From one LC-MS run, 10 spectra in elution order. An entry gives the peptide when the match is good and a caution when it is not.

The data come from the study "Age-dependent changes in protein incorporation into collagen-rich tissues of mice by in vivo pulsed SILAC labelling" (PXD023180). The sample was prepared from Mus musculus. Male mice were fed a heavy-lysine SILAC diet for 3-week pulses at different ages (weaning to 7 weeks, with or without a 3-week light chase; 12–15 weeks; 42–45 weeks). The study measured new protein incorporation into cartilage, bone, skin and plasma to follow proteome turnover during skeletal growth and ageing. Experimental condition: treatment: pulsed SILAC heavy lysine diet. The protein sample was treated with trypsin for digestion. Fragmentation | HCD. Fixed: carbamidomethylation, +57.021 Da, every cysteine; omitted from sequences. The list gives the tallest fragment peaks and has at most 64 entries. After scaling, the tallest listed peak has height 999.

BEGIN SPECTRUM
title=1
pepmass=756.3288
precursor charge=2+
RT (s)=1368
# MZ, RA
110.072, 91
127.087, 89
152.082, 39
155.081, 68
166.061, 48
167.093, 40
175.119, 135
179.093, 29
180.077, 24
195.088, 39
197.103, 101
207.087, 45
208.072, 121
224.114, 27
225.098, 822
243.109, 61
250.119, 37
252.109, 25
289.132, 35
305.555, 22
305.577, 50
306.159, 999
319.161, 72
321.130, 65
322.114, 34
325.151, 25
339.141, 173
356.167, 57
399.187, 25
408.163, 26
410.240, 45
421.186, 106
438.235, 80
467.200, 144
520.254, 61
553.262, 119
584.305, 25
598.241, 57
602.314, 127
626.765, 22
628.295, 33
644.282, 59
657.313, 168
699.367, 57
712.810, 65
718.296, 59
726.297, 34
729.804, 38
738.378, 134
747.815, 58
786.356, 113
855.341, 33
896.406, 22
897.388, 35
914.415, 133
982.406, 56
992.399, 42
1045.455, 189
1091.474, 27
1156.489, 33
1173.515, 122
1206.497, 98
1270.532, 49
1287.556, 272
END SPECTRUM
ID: SHNQMQEHVDMR, 0.99
Theoretical neutral mass: 1510.6405 Da
Assigned peaks: 306.159 (y2+); 225.098 (b2+); 1287.556 (y10+); 1045.455 (y8+); 339.141 (b3+); 657.313 (y5+); 467.200 (b4+); 175.119 (y1+); 914.415 (y7+); 1173.515 (y9+); 786.356 (y6+); 421.186 (y3+); 197.103 (a2+); 1206.497 (b10+); 110.072 (Imm-H); 712.810 (y11++); 321.130 (b3-H2O+); 520.254 (y4+); 243.109 (internal NQ); 644.282 (y10++); 747.815 (precursor-NH3++); 598.241 (b5+); 1270.532 (y10-NH3+); 207.087 (b2-H2O+); 992.399 (b8+); 897.388 (y7-NH3+); 289.132 (y2-NH3+); 322.114 (b3-NH3+); 726.297 (b6+); 855.341 (b7+); 1156.489 (y9-NH3+); 224.114 (internal HN-CO); 1091.474 (b9+); 252.109 (internal HN); 896.406 (y7-H2O+)

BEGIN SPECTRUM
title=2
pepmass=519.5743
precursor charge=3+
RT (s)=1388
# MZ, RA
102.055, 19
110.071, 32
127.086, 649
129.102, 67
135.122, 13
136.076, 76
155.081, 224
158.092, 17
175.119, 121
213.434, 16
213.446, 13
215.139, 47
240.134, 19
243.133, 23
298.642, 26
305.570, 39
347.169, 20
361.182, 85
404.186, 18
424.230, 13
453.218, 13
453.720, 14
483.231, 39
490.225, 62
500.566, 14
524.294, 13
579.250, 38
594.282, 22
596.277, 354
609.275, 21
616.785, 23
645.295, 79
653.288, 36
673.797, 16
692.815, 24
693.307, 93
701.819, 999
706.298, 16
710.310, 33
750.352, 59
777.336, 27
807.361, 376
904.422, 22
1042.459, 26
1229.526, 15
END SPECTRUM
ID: GPP(ox)GPRGDPGYEGER, 0.75
Assigned peaks: 701.819 (y13++); 127.086 (a2+); 807.361 (y7+); 596.277 (internal P(ox)GPRGD); 155.081 (b2+); 175.119 (y1+); 693.307 (y13-NH3++); 361.182 (y3+); 645.295 (y12++); 136.076 (Imm-Y); 490.225 (y4+); 750.352 (b8+); 653.288 (y5+); 710.310 (y6+); 692.815 (y13-H2O++); 616.785 (y11++); 904.422 (b10+); 102.055 (Imm-E); 240.134 (a3+); 404.186 (y7++); 158.092 (y1-NH3+); 500.566 (y14+++); 424.230 (internal P(ox)GPR)

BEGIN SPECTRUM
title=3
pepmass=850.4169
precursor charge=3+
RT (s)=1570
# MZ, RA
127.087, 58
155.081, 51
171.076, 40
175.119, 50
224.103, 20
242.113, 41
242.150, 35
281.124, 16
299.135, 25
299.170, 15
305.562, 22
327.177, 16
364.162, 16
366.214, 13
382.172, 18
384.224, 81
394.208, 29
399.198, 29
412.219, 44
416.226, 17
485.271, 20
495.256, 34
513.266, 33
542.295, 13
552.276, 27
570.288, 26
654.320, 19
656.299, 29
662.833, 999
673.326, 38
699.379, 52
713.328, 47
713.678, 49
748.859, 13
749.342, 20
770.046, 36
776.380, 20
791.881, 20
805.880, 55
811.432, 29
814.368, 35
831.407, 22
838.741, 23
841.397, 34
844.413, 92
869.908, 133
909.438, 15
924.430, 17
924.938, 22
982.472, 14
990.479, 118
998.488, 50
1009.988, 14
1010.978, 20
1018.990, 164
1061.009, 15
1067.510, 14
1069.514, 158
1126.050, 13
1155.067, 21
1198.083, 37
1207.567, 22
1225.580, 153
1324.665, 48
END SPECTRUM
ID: GPSGLTGP(ox)KGANGDP(ox)GRP(ox)GEP(ox)GLP(ox)GAR, 0.75
Assigned peaks: 662.833 (y13++); 1018.990 (y21++); 1069.514 (y22++); 1225.580 (b14+); 869.908 (y18++); 990.479 (y20++); 844.413 (precursor-H2O+++); 384.224 (a5+); 127.087 (a2+); 805.880 (y16++); 699.379 (y7+); 155.081 (b2+); 175.119 (y1+); 998.488 (y10+); 1324.665 (y13+); 412.219 (b5+); 242.113 (b3+); 171.076 (internal GP(ox)); 1198.083 (y25++); 770.046 (y24+++); 242.150 (internal P(ox)K); 495.256 (b6-H2O+); 841.397 (y17++); 513.266 (b6+); 811.432 (b9+); 399.198 (y4-NH3+); 394.208 (b5-H2O+); 552.276 (b7-H2O+); 570.288 (b7+); 299.135 (b4+); 1207.567 (b14-H2O+); 831.407 (y26+++); 485.271 (a6+); 1010.978 (b22++); 224.103 (b3-H2O+); 776.380 (b17++); 654.320 (y13-NH3++); 416.226 (y4+); 281.124 (b4-H2O+); 327.177 (internal P(ox)GR); 299.170 (internal GP(ox)K); 1061.009 (y22-NH3++); 1067.510 (b23++); 1009.988 (y21-H2O++); 748.859 (y15++); 1126.050 (y23++); 542.295 (a7+)

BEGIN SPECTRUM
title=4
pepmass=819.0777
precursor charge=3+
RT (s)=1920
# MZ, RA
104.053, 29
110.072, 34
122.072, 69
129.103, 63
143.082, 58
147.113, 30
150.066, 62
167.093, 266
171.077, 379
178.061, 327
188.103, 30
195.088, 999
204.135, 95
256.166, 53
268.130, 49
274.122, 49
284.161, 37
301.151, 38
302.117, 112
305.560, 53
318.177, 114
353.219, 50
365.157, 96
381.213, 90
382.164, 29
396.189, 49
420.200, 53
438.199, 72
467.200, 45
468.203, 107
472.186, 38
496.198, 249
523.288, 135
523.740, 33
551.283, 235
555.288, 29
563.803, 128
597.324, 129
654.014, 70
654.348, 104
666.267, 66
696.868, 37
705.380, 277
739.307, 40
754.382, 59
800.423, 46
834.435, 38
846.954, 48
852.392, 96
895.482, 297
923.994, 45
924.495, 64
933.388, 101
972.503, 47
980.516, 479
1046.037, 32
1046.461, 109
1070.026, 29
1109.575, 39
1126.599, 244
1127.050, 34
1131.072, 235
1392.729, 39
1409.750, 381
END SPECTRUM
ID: GHP(ox)GMP(ox)GPP(ox)GIP(ox)GLP(ox)GRP(ox)GQAINGK, 0.75
Assigned peaks: 195.088 (b2+); 980.516 (y20++); 1409.750 (y14+); 171.077 (internal P(ox)G); 895.482 (y18++); 705.380 (y14++); 167.093 (a2+); 496.198 (b5+); 1126.599 (y11+); 551.283 (internal P(ox)GPP(ox)GI); 1131.072 (y23++); 563.803 (y11++); 318.177 (y3+); 302.117 (internal P(ox)GM); 468.203 (a5+); 933.388 (b10+); 365.157 (b4+); 204.135 (y2+); 381.213 (internal PP(ox)GI); 438.199 (internal P(ox)GPP(ox)G); 666.267 (b7+); 924.495 (y19++ isotope); 129.103 (y1-H2O+); 754.382 (y23+++); 143.082 (internal P(ox)G-CO); 268.130 (internal P(ox)GP); 846.954 (y17++); 800.423 (y8+); 467.200 (b10++); 923.994 (y19++); 1392.729 (y14-NH3+); 1109.575 (y11-NH3+); 472.186 (internal P(ox)GMP(ox)G); 301.151 (y3-NH3+); 284.161 (internal P(ox)GI); 696.868 (y14-NH3++); 110.072 (Imm-H); 523.740 (b11++); 1046.037 (y21++); 147.113 (y1+); 104.053 (Imm-M); 382.164 (b8++); 555.288 (y11-NH3++)

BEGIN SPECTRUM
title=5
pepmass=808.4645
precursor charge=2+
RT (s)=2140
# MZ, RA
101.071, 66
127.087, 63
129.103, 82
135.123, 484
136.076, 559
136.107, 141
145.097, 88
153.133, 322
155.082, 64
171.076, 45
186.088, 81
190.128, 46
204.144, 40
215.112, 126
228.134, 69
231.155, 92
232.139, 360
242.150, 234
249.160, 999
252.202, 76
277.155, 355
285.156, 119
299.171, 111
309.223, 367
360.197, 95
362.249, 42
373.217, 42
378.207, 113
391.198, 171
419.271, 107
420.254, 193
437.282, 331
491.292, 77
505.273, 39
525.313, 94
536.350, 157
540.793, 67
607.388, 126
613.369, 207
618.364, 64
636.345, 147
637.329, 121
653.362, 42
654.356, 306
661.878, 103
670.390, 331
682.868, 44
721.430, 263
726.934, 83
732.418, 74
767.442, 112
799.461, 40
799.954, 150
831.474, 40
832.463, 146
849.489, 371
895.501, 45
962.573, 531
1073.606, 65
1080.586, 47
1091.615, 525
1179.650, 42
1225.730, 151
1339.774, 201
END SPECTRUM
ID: YINK(+6)EIQNAVQGVK(+6), 0.99
Theoretical neutral mass: 1614.9132 Da
Assigned peaks: 249.160 (a2+); 136.076 (Imm-Y); 962.573 (y9+); 1091.615 (y10+); 135.123 (y1-H2O+); 849.489 (y8+); 309.223 (y3+); 277.155 (b2+); 670.390 (y12++); 437.282 (y4+); 153.133 (y1+); 654.356 (b5+); 721.430 (y7+); 242.150 (internal IQ); 613.369 (y11++); 1339.774 (y12+); 420.254 (y4-NH3+); 391.198 (b3+); 536.350 (y5+); 1225.730 (y11+); 799.954 (precursor-NH3++); 636.345 (b5-H2O+); 832.463 (y8-NH3+); 136.107 (y1-NH3+); 607.388 (y6+); 637.329 (b5-NH3+); 285.156 (internal NAV); 378.207 (internal NK(+6)E); 767.442 (b6+); 299.171 (internal AVQ); 419.271 (y4-H2O+); 661.878 (y12-NH3++); 360.197 (internal NK(+6)E-H2O); 525.313 (b4+); 726.934 (y13++); 186.088 (internal NA); 491.292 (internal INK(+6)E); 252.202 (y2+); 228.134 (internal IN); 540.793 (b9++); 101.071 (Imm-Q); 1073.606 (y10-H2O+); 1080.586 (b9+); 895.501 (b7+); 682.868 (b12++); 1179.650 (b10+); 362.249 (internal INK(+6)); 799.461 (precursor-H2O++); 505.273 (b8++)

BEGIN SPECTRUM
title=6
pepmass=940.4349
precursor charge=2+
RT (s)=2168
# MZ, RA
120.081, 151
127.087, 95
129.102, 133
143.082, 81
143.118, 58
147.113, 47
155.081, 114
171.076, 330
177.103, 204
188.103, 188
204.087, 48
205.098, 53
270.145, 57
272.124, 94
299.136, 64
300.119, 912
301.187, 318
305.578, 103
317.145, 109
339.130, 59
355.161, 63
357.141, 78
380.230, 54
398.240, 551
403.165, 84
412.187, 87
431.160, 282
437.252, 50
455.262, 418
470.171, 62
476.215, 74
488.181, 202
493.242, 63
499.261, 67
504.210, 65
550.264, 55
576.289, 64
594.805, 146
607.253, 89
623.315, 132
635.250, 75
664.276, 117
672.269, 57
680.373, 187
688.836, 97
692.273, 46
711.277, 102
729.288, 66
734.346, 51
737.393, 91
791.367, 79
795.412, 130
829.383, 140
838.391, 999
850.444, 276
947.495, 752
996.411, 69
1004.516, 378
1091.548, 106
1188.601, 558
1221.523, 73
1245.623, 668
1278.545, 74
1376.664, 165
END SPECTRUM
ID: GFP(ox)GEMGPSGPP(ox)GPQGPPGK, 0.70
Assigned peaks: 838.391 (y18++); 300.119 (internal P(ox)GE); 947.495 (y10+); 1245.623 (y14+); 1188.601 (y13+); 398.240 (y4+); 455.262 (y5+); 1004.516 (y11+); 171.076 (internal P(ox)G); 301.187 (y3+); 431.160 (internal P(ox)GEM); 850.444 (y9+); 177.103 (a2+); 488.181 (internal P(ox)GEMG); 680.373 (y7+); 1376.664 (y15+); 120.081 (Imm-F); 594.805 (y13++); 829.383 (y18-H2O++); 129.102 (y1-H2O+); 623.315 (y14++); 664.276 (a7+); 155.081 (internal GP); 1091.548 (y12+); 688.836 (y15++); 127.087 (internal GP-CO); 737.393 (y8+); 607.253 (a6+); 143.082 (internal P(ox)G-CO); 635.250 (b6+); 476.215 (a5+); 504.210 (b5+); 299.136 (internal GPSG); 493.242 (internal PP(ox)GPQ); 355.161 (internal SGPP(ox)); 550.264 (internal PP(ox)GPQG); 380.230 (y4-H2O+); 205.098 (b2+); 147.113 (y1+); 692.273 (b7+)

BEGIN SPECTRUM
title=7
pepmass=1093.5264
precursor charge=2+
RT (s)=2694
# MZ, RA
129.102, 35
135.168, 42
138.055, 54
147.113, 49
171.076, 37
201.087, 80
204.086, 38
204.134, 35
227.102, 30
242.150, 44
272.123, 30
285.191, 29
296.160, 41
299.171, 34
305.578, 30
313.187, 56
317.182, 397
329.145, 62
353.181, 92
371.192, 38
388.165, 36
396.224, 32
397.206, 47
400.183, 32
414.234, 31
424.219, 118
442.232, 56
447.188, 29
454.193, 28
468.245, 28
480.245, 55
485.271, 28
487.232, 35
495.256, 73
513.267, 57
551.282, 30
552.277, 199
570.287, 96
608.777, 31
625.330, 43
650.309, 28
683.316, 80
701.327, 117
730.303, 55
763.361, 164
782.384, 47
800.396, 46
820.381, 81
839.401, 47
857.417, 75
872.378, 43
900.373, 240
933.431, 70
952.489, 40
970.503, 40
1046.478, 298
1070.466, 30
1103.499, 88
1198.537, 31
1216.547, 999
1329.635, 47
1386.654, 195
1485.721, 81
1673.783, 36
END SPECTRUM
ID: EALGAAGMVGLP(ox)GP(ox)P(ox)GP(ox)P(ox)GYP(ox)GK, 0.75
Assigned peaks: 1216.547 (y12+); 317.182 (y3+); 1046.478 (y10+); 552.277 (b7-H2O+); 1386.654 (y14+); 763.361 (y7+); 424.219 (b5-H2O+); 701.327 (b8+); 570.287 (b7+); 353.181 (b4-H2O+); 1103.499 (y11+); 820.381 (y8+); 1485.721 (y15+); 683.316 (b8-H2O+); 201.087 (b2+); 857.417 (b10+); 495.256 (b6-H2O+); 933.431 (y9+); 513.267 (b6+); 442.232 (b5+); 313.187 (internal ALGA); 480.245 (y4+); 147.113 (y1+); 397.206 (internal LP(ox)GP(ox)); 839.401 (b10-H2O+); 1329.635 (y13+); 782.384 (b9-H2O+); 800.396 (b9+); 242.150 (internal ALG); 296.160 (b3-H2O+); 970.503 (b11+); 952.489 (b11-H2O+); 371.192 (b4+); 171.076 (internal P(ox)G); 1673.783 (y17+); 204.134 (y2+); 129.102 (y1-H2O+); 299.171 (y3-H2O+); 414.234 (a5+); 608.777 (y12++); 227.102 (internal P(ox)P(ox)); 447.188 (internal P(ox)P(ox)GY); 454.193 (internal P(ox)GP(ox)P(ox)G); 485.271 (a6+); 650.309 (y6+)

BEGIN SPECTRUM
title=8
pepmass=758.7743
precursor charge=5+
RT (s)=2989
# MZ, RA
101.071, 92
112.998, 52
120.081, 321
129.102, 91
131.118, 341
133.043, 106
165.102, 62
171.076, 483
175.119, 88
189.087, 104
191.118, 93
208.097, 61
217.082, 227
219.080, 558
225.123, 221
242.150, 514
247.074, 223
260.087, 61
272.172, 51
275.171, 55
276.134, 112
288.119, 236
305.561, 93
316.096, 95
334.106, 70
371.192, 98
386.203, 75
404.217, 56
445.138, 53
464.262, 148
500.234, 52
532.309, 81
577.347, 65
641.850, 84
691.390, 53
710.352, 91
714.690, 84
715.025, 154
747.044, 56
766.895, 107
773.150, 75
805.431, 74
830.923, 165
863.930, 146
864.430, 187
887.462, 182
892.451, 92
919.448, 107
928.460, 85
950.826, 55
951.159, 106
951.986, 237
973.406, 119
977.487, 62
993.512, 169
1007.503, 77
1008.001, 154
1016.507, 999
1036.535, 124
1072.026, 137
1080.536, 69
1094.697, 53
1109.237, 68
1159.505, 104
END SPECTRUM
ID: DMSEAFQGAGIRPSLLCVQGNSADHCVQLIKEQK isolated at M+3, 0.85
Theoretical neutral mass: 3785.8287 Da
Assigned peaks: 219.080 (a2+); 242.150 (internal AGI); 120.081 (Imm-F); 288.119 (internal SEA); 247.074 (b2+); 864.430 (y15++ isotope); 993.512 (y27+++); 863.930 (y15++); 919.448 (y16-NH3++); 133.043 (Imm-C(cam)); 951.159 (y25+++ isotope); 316.096 (b3-H2O+); 101.071 (Imm-Q); 129.102 (y1-H2O+); 641.850 (y10++); 532.309 (y4+); 386.203 (y3-H2O+); 334.106 (b3+); 977.487 (y17++); 404.217 (y3+); 950.826 (y25+++); 275.171 (y2+); 445.138 (b4-H2O+)

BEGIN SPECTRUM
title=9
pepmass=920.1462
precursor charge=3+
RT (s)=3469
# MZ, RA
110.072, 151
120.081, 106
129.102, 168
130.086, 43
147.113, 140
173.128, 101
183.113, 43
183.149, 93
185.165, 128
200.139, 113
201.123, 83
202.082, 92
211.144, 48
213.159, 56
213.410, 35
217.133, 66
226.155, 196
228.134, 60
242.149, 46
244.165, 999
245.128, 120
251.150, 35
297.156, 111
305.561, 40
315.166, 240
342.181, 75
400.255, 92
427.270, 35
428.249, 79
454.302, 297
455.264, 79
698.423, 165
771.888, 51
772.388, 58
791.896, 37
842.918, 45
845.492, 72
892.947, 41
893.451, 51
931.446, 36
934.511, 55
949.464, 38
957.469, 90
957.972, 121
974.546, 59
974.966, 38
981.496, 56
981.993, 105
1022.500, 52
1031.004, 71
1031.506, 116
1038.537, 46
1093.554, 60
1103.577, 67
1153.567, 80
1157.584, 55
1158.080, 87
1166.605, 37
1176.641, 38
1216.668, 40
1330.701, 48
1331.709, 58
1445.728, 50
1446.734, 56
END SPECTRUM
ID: LSNLQQLHLEHN(deam)NLEEFPFPLPK, 0.80 or LSNLQQLHLEHNN(deam)LEEFPFPLPK, 0.20
Too few site-determining ions to place the modification firmly.
Assigned peaks (best match): 244.165 (y2+); 454.302 (y4+); 315.166 (b3+); 226.155 (y2-H2O+); 129.102 (y1-H2O+); 698.423 (y6+); 110.072 (Imm-H); 147.113 (y1+); 957.972 (b16++ isotope); 245.128 (internal FP); 1031.506 (b17++ isotope); 200.139 (internal NL-CO); 297.156 (b3-H2O+); 120.081 (Imm-F); 981.993 (y16++ isotope); 173.128 (a2+); 183.149 (internal PL-CO); 400.255 (a4+); 202.082 (internal SN); 957.469 (b16++); 1158.080 (y19-NH3++ isotope); 201.123 (b2+); 428.249 (b4+); 455.264 (internal PFPL); 342.181 (internal PFP); 845.492 (y7+); 1031.004 (b17++); 1103.577 (y9+); 217.133 (internal FP-CO); 228.134 (internal NL); 1093.554 (y18-NH3++); 772.388 (b13++ isotope); 1331.709 (y11+ isotope); 1446.734 (y12+ isotope); 981.496 (y16++); 934.511 (b8+); 1157.584 (y19-NH3++); 1022.500 (b17-NH3++); 893.451 (b15++ isotope); 771.888 (b13++); 1445.728 (y12+); 211.144 (internal PL); 1330.701 (y11+); 242.149 (internal LQ); 183.113 (b2-H2O+); 130.086 (y1-NH3+); 892.947 (b15++); 1216.668 (y10+); 1176.641 (b10+); 791.896 (y13++); 251.150 (internal LH)

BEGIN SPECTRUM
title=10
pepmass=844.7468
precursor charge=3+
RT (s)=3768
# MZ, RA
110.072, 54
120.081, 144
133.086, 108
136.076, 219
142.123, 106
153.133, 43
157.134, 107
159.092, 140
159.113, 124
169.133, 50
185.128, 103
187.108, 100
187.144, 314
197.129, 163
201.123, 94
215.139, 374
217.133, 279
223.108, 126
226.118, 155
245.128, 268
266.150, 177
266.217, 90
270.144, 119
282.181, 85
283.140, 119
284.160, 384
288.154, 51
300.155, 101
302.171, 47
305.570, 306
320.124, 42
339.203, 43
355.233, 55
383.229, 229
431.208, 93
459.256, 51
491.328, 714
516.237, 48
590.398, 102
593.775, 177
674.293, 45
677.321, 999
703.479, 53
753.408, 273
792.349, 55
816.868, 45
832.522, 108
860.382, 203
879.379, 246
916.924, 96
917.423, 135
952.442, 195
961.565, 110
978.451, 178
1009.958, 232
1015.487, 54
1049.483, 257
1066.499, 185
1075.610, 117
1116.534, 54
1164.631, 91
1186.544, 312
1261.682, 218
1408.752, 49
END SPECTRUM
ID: LTSVLDALSTDMVHAVSDPSSSSGR, 0.99
Theoretical neutral mass: 2531.2173 Da
Assigned peaks: 677.321 (y7+); 284.160 (b3-H2O+); 215.139 (b2+); 187.144 (a2+); 1186.544 (y12+); 1049.483 (y11+); 879.379 (y9+); 1009.958 (y20++); 383.229 (b4-H2O+); 860.382 (y17++); 952.442 (y19++); 1066.499 (y21++); 978.451 (y10+); 593.775 (y12++); 197.129 (b2-H2O+); 917.423 (y18++ isotope); 159.113 (internal SV-CO); 270.144 (internal TSV-H2O); 157.134 (internal AL-CO); 185.128 (internal AL); 300.155 (internal LDA); 187.108 (internal SV); 916.924 (y18++); 201.123 (internal LS); 792.349 (y8+); 110.072 (Imm-H); 288.154 (internal TSV); 516.237 (y11-H2O++); 302.171 (b3+); 816.868 (y16++)